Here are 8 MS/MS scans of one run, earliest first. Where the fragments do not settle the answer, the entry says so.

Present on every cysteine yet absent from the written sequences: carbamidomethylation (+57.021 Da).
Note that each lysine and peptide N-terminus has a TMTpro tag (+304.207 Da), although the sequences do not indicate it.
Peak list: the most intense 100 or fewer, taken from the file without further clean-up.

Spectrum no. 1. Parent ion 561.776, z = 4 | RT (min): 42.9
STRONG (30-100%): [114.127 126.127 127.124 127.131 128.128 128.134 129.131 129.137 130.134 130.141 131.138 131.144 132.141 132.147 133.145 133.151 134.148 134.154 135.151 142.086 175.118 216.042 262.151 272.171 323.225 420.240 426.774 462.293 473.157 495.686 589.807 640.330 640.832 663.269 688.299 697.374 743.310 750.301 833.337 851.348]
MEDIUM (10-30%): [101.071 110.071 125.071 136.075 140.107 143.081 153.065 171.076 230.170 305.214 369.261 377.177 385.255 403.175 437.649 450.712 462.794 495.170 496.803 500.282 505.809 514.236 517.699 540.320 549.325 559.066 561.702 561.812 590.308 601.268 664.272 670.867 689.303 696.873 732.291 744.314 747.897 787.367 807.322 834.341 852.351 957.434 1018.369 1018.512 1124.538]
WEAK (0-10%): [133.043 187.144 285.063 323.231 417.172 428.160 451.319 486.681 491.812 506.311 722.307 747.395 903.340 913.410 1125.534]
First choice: KDASSQDCY(ph)DIPR with an M+1 precursor, 0.99
Elemental formula: C79[13C]14H150N21[15N]4O34PS; Explained intensity: 51%
Marked peaks: 175.118 is y1; 272.171 is y2; 385.255 is y3; 500.282 is y4; 743.310 is y5; 903.340 is y6; 1018.369 is y7; 369.261 is b1(2+); 426.774 is b2(2+); 462.293 is b3(2+); 505.809 is b4(2+); 549.325 is b5(2+); 670.867 is b7(2+); 496.803 is b4-H2O(2+); 540.320 is b5-H2O(2+); 101.071 is imm. Q; 133.043 is imm. C(cam); 136.075 is imm. Y; 216.042 is imm. Y(ph); 305.214 is intact tag; 126.127 is reporter ion; 127.124 is reporter ion; 127.131 is reporter ion; 128.128 is reporter ion; 128.134 is reporter ion; 129.131 is reporter ion; 129.137 is reporter ion; 130.134 is reporter ion; 130.141 is reporter ion; 131.138 is reporter ion; 131.144 is reporter ion; 132.141 is reporter ion; 132.147 is reporter ion; 133.145 is reporter ion; 133.151 is reporter ion; 134.148 is reporter ion; 134.154 is reporter ion; 135.151 is reporter ion; 462.794 is b3(2+) isotope; 506.311 is b4(2+) isotope; 744.314 is y5 isotope

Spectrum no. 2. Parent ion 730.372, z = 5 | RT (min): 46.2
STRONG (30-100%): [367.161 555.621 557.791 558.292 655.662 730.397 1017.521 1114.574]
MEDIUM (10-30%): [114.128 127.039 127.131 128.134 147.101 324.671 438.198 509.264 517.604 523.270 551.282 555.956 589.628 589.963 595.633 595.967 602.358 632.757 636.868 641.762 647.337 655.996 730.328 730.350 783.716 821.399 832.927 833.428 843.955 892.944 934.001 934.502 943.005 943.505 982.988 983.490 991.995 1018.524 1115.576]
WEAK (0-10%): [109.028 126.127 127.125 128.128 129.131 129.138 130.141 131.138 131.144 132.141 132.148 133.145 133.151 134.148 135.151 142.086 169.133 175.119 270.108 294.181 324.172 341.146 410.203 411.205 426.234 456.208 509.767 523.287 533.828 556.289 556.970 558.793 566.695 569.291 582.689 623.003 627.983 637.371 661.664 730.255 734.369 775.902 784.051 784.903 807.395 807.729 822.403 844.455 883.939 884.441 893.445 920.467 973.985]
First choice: NSQKHS(ph)PTSEPTPPGDALPPVSSPHTHR with an M+1 precursor, 0.95
Elemental formula: C142[13C]14H247N42[15N]4O52P; Explained intensity: 73%
Marked peaks: 175.119 is y1; 647.337 is y5; 324.172 is y5(2+); 734.369 is y6; 821.399 is y7; 920.467 is y8; 1017.521 is y9; 509.264 is y9(2+); 1114.574 is y10; 557.791 is y10(2+); 523.270 is y15(3+); 832.927 is y16(2+); 555.621 is y16(3+); 533.828 is b4(2+); 602.358 is b5(2+); 784.903 is b8(2+); 892.944 is b10(2+); 595.633 is b10(3+); 627.983 is b11(3+); 991.995 is b12(2+); 661.664 is b12(3+); 783.716 is b16(3+); 807.395 is b17(3+); 636.868 is b6-H3PO4(2+); 775.902 is b8-H2O(2+); 843.955 is b10-H3PO4(2+); 883.939 is b10-H2O(2+); 943.005 is b12-H3PO4(2+); 982.988 is b12-H2O(2+); 270.108 is int PGD; 294.181 is int PPV; 341.146 is int PGDA; 367.161 is int PPGD; 438.198 is int PPGDA; 551.282 is int PPGDAL; 126.127 is reporter ion; 127.125 is reporter ion; 127.131 is reporter ion; 128.128 is reporter ion; 128.134 is reporter ion; 129.131 is reporter ion; 129.138 is reporter ion; 130.141 is reporter ion; 131.138 is reporter ion; 131.144 is reporter ion; 132.141 is reporter ion; 132.148 is reporter ion; 133.145 is reporter ion; 133.151 is reporter ion; 134.148 is reporter ion; 135.151 is reporter ion; 324.671 is y5(2+) isotope; 509.767 is y9(2+) isotope; 555.956 is y16(3+) isotope; 556.289 is y16(3+) 2nd isotope; 558.292 is y10(2+) isotope; 558.793 is y10(2+) 2nd isotope; 595.967 is b10(3+) isotope; 637.371 is b6-H3PO4(2+) isotope; 784.051 is b16(3+) isotope; 807.729 is b17(3+) isotope; 822.403 is y7 isotope; 833.428 is y16(2+) isotope; 844.455 is b10-H3PO4(2+) isotope; 884.441 is b10-H2O(2+) isotope; 893.445 is b10(2+) isotope; 943.505 is b12-H3PO4(2+) isotope; 983.490 is b12-H2O(2+) isotope; 1018.524 is y9 isotope; 1115.576 is y10 isotope

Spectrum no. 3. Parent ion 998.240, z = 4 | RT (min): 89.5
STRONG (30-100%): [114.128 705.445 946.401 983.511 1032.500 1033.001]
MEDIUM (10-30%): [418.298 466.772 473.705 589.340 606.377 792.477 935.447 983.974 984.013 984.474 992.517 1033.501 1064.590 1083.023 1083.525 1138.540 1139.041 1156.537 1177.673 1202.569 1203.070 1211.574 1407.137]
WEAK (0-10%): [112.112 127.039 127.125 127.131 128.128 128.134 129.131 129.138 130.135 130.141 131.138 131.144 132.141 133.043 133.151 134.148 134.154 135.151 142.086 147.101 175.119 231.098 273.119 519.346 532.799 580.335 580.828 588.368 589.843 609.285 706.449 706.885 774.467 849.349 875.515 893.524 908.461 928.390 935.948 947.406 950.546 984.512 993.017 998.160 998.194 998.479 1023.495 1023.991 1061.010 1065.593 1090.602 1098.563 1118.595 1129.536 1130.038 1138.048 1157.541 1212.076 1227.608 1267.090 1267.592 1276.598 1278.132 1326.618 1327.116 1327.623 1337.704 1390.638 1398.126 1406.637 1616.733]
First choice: ITSVSTGNLCTEEQTPPPRPEAYPIPTQTY(ph)TR with an M+1 precursor, 0.99
Elemental formula: C164[13C]7H272N43[15N]2O60PS; Explained intensity: 72%
Marked peaks: 175.119 is y1; 849.349 is y6; 946.401 is y7; 473.705 is y7(2+); 1156.537 is y9; 1390.638 is y11; 1616.733 is y13; 935.447 is y15(2+); 983.974 is y16(2+); 1032.500 is y17(2+); 1083.023 is y18(2+); 1211.574 is y20(2+); 1326.618 is y22(2+); 1406.637 is y23(2+); 418.298 is b1; 519.346 is b2; 606.377 is b3; 705.445 is b4; 792.477 is b5; 893.524 is b6; 950.546 is b7; 1064.590 is b8; 1177.673 is b9; 1337.704 is b10; 928.390 is y7-H2O; 1023.495 is y17-H2O(2+); 1138.048 is y19-H2O(2+); 1202.569 is y20-H2O(2+); 1267.090 is y21-H2O(2+); 1398.126 is y23-NH3(2+); 588.368 is b3-H2O; 774.467 is b5-H2O; 875.515 is b6-H2O; 231.098 is int TE; 273.119 is int TGN; 133.043 is imm. C(cam); 127.125 is reporter ion; 127.131 is reporter ion; 128.128 is reporter ion; 128.134 is reporter ion; 129.131 is reporter ion; 129.138 is reporter ion; 130.135 is reporter ion; 130.141 is reporter ion; 131.138 is reporter ion; 131.144 is reporter ion; 132.141 is reporter ion; 133.151 is reporter ion; 134.148 is reporter ion; 134.154 is reporter ion; 135.151 is reporter ion; 706.449 is b4 isotope; 935.948 is y15(2+) isotope; 947.406 is y7 isotope; 984.474 is y16(2+) isotope; 1023.991 is y17-H2O(2+) isotope; 1033.001 is y17(2+) isotope; 1033.501 is y17(2+) 2nd isotope; 1065.593 is b8 isotope; 1083.525 is y18(2+) isotope; 1157.541 is y9 isotope; 1203.070 is y20-H2O(2+) isotope; 1212.076 is y20(2+) isotope; 1267.592 is y21-H2O(2+) isotope; 1327.116 is y22(2+) isotope; 1327.623 is y22(2+) 2nd isotope; 1407.137 is y23(2+) isotope

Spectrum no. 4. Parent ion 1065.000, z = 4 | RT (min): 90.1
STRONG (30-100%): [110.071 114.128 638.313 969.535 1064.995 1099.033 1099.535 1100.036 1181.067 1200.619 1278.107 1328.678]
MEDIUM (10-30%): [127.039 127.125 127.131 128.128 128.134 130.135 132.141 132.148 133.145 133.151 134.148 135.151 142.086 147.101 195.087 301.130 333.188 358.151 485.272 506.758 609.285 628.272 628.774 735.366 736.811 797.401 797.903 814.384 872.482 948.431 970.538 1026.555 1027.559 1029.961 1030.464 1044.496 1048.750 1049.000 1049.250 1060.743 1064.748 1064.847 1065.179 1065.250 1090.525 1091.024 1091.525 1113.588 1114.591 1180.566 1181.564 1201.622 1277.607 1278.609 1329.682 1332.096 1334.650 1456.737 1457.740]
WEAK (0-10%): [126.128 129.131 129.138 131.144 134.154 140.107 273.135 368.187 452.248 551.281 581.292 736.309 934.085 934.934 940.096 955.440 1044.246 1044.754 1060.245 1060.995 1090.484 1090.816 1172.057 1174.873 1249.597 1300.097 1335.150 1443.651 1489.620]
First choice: M(ox)EGPPPTY(ph)SEVIGHYPGSSFQHQQSSGPPSLLEGTR with an M+2 precursor, 0.95
Elemental formula: C177[13C]7H278N47[15N]2O63PS; Explained intensity: 67%
Marked peaks: 333.188 is y3; 872.482 is y8; 969.535 is y9; 485.272 is y9(2+); 1026.555 is y10; 1113.588 is y11; 1200.619 is y12; 1328.678 is y13; 1456.737 is y14; 797.401 is y15(2+); 1099.033 is y21(2+); 1180.566 is y22(2+); 1277.607 is y24(2+); 452.248 is b1; 581.292 is b2; 638.313 is b3; 735.366 is b4; 1489.620 is b10; 948.431 is b14(2+); 1029.961 is b15(2+); 1090.525 is y21-NH3(2+); 1172.057 is y22-NH3(2+); 1060.245 is parent-NH3(4+); 195.087 is int GH; 273.135 is int HY-CO; 301.130 is int HY; 358.151 is int GHY; 110.071 is imm. H; 126.128 is reporter ion; 127.125 is reporter ion; 127.131 is reporter ion; 128.128 is reporter ion; 128.134 is reporter ion; 129.131 is reporter ion; 129.138 is reporter ion; 130.135 is reporter ion; 131.144 is reporter ion; 132.141 is reporter ion; 132.148 is reporter ion; 133.145 is reporter ion; 133.151 is reporter ion; 134.148 is reporter ion; 134.154 is reporter ion; 135.151 is reporter ion; 797.903 is y15(2+) isotope; 970.538 is y9 isotope; 1027.559 is y10 isotope; 1030.464 is b15(2+) isotope; 1091.024 is y21-NH3(2+) isotope; 1091.525 is y21-NH3(2+) 2nd isotope; 1099.535 is y21(2+) isotope; 1100.036 is y21(2+) 2nd isotope; 1114.591 is y11 isotope; 1181.067 is y22(2+) isotope; 1181.564 is y22(2+) 2nd isotope; 1201.622 is y12 isotope; 1278.107 is y24(2+) isotope; 1278.609 is y24(2+) 2nd isotope; 1329.682 is y13 isotope; 1457.740 is y14 isotope

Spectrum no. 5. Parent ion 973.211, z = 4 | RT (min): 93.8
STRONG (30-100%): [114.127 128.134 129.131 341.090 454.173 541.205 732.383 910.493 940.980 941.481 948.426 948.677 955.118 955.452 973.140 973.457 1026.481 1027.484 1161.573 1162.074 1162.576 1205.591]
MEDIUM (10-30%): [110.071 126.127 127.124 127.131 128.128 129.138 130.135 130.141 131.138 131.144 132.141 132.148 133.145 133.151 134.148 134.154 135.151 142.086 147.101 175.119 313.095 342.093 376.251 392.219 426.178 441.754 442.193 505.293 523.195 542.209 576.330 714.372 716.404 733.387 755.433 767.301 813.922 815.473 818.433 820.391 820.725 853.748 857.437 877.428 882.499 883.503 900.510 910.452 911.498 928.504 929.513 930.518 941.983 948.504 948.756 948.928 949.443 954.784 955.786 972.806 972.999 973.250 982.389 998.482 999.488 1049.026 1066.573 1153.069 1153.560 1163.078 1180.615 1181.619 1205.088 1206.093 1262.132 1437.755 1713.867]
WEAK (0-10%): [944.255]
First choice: AEASS(ph)PVPY(ph)LSPETNPASSTSAVNHNVNLTNVR with an M+2 precursor, 0.90; alternatively AEASS(ph)PVPYLS(ph)PETNPASSTSAVNHNVNLTNVR with an M+2 precursor, 0.10
Elemental formula: C153[13C]7H258N44[15N]2O62P2; Explained intensity: 65%
Marked peaks (top candidate): 175.119 is y1; 716.404 is y6; 815.473 is y7; 929.513 is y8; 1066.573 is y9; 1180.615 is y10; 1437.755 is y13; 940.980 is y18(2+); 1161.573 is y22(2+); 1205.088 is y23(2+); 954.784 is y26(3+); 376.251 is b1; 505.293 is b2; 576.330 is b3; 1026.481 is b7; 1153.069 is y22-NH3(2+); 732.383 is b5-H3PO4; 928.504 is b7-H3PO4; 998.482 is a7; 442.193 is int PETN; 454.173 is int PY(ph)L; 541.205 is int PY(ph)LS; 767.301 is int PY(ph)LSPE; 110.071 is imm. H; 126.127 is reporter ion; 127.124 is reporter ion; 127.131 is reporter ion; 128.128 is reporter ion; 128.134 is reporter ion; 129.131 is reporter ion; 129.138 is reporter ion; 130.135 is reporter ion; 130.141 is reporter ion; 131.138 is reporter ion; 131.144 is reporter ion; 132.141 is reporter ion; 132.148 is reporter ion; 133.145 is reporter ion; 133.151 is reporter ion; 134.148 is reporter ion; 134.154 is reporter ion; 135.151 is reporter ion; 542.209 is int PY(ph)LS isotope; 733.387 is b5-H3PO4 isotope; 930.518 is y8 isotope; 941.481 is y18(2+) isotope; 941.983 is y18(2+) 2nd isotope; 955.118 is y26(3+) isotope; 955.452 is y26(3+) 2nd isotope; 955.786 is y26(3+) 3rd isotope; 999.488 is a7 isotope; 1027.484 is b7 isotope; 1162.074 is y22(2+) isotope; 1162.576 is y22(2+) 2nd isotope; 1163.078 is y22(2+) 3rd isotope; 1181.619 is y10 isotope; 1205.591 is y23(2+) isotope; 1206.093 is y23(2+) 2nd isotope

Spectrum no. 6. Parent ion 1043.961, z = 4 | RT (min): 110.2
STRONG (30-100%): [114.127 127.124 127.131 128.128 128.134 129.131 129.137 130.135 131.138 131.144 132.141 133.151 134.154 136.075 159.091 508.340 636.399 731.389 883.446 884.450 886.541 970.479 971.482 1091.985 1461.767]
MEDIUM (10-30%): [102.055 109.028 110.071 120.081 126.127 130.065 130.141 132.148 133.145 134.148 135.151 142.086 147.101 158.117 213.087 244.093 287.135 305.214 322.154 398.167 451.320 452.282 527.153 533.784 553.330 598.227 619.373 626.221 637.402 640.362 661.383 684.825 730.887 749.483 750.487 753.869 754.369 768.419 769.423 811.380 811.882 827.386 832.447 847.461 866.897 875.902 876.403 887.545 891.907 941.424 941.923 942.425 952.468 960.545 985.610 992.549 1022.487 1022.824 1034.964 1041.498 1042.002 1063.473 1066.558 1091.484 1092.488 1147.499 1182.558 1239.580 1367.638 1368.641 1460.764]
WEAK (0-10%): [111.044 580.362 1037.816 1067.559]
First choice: FTSQDSPDGQYENSEGGWMEDY(ph)DYVHLQGK with an M+2 precursor, 0.70; alternatively FTSQDSPDGQYEN(deam)SEGGWMEDY(ph)DYVHLQGK with an M+1 precursor, 0.20; alternatively FTSQDSPDGQYENSEGGWMEDYDY(ph)VHLQGK with an M+2 precursor, 0.05
Marked peaks (top candidate): 451.320 is y1; 508.340 is y2; 636.399 is y3; 749.483 is y4; 886.541 is y5; 985.610 is y6; 753.869 is y9(2+); 811.380 is y10(2+); 875.902 is y11(2+); 941.424 is y12(2+); 1091.484 is y15(2+); 452.282 is b1; 553.330 is b2; 640.362 is b3; 768.419 is b4; 883.446 is b5; 970.479 is b6; 1182.558 is b8; 1239.580 is b9; 1367.638 is b10; 619.373 is y3-NH3; 866.897 is y11-H2O(2+); 1147.499 is y16-NH3(2+); 952.468 is b6-H2O; 213.087 is int PD; 244.093 is int QD; 398.167 is int PDGQ; 102.055 is imm. E; 110.071 is imm. H; 120.081 is imm. F; 136.075 is imm. Y; 159.091 is imm. W; 305.214 is intact tag; 126.127 is reporter ion; 127.124 is reporter ion; 127.131 is reporter ion; 128.128 is reporter ion; 128.134 is reporter ion; 129.131 is reporter ion; 129.137 is reporter ion; 130.135 is reporter ion; 130.141 is reporter ion; 131.138 is reporter ion; 131.144 is reporter ion; 132.141 is reporter ion; 132.148 is reporter ion; 133.145 is reporter ion; 133.151 is reporter ion; 134.148 is reporter ion; 134.154 is reporter ion; 135.151 is reporter ion; 637.402 is y3 isotope; 750.487 is y4 isotope; 754.369 is y9(2+) isotope; 769.423 is b4 isotope; 811.882 is y10(2+) isotope; 876.403 is y11(2+) isotope; 884.450 is b5 isotope; 887.545 is y5 isotope; 941.923 is y12(2+) isotope; 942.425 is y12(2+) 2nd isotope; 971.482 is b6 isotope; 1091.985 is y15(2+) isotope; 1092.488 is y15(2+) 2nd isotope; 1368.641 is b10 isotope

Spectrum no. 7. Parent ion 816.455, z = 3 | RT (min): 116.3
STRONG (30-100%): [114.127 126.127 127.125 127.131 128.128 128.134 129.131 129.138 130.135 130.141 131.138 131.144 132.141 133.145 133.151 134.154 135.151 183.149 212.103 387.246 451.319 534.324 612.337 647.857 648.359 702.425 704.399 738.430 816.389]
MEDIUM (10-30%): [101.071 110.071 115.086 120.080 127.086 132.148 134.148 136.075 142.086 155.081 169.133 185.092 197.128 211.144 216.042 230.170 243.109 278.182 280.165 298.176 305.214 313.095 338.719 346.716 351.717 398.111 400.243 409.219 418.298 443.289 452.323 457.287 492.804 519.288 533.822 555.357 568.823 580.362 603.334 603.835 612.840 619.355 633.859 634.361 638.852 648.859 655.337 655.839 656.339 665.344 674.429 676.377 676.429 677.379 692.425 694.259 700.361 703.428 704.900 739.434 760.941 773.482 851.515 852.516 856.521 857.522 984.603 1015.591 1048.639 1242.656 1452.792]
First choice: IHFPLATY(ph)APVISAEK with an M+2 precursor, 0.80; alternatively IHFPLAT(ph)YAPVISAEK with an M+2 precursor, 0.15
Marked peaks (top candidate): 451.319 is y1; 580.362 is y2; 738.430 is y4; 851.515 is y5; 418.298 is b1; 555.357 is b2; 278.182 is b2(2+); 702.425 is b3; 351.717 is b3(2+); 400.243 is b4(2+); 533.822 is b7-H2O(2+); 655.337 is b8-H2O(2+); 674.429 is a3; 110.071 is imm. H; 120.080 is imm. F; 136.075 is imm. Y; 216.042 is imm. Y(ph); 305.214 is intact tag; 126.127 is reporter ion; 127.125 is reporter ion; 127.131 is reporter ion; 128.128 is reporter ion; 128.134 is reporter ion; 129.131 is reporter ion; 129.138 is reporter ion; 130.135 is reporter ion; 130.141 is reporter ion; 131.138 is reporter ion; 131.144 is reporter ion; 132.141 is reporter ion; 132.148 is reporter ion; 133.145 is reporter ion; 133.151 is reporter ion; 134.148 is reporter ion; 134.154 is reporter ion; 135.151 is reporter ion; 452.323 is y1 isotope; 534.324 is b7-H2O(2+) isotope; 655.839 is b8-H2O(2+) isotope; 656.339 is b8-H2O(2+) 2nd isotope; 703.428 is b3 isotope; 739.434 is y4 isotope; 852.516 is y5 isotope

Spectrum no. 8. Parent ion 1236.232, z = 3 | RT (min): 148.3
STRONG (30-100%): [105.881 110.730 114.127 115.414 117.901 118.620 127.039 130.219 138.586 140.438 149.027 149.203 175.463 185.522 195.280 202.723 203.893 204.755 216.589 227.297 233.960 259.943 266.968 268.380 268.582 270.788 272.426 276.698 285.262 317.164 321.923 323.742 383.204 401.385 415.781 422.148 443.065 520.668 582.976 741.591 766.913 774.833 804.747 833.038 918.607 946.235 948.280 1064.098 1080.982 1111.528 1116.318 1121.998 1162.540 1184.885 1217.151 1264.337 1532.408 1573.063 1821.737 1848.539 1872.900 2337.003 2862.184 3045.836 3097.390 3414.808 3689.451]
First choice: VDGDTLGFPPLTTEHSGIY(ph)VCHVSNEFSSR with an M+1 precursor, 0.55; alternatively PGFYGASPS(ph)GGLEESDFQTTGQFGFPEGRSGR, 0.15; alternatively something unlisted, 0.30
Marked peaks (top candidate): 1821.737 is y15

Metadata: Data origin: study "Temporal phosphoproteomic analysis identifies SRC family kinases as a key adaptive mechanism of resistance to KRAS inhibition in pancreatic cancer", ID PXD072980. The biological source of the sample is Homo sapiens. The peptides result from digestion with trypsin. Instrument = Orbitrap Exploris 480; fragmentation = HCD.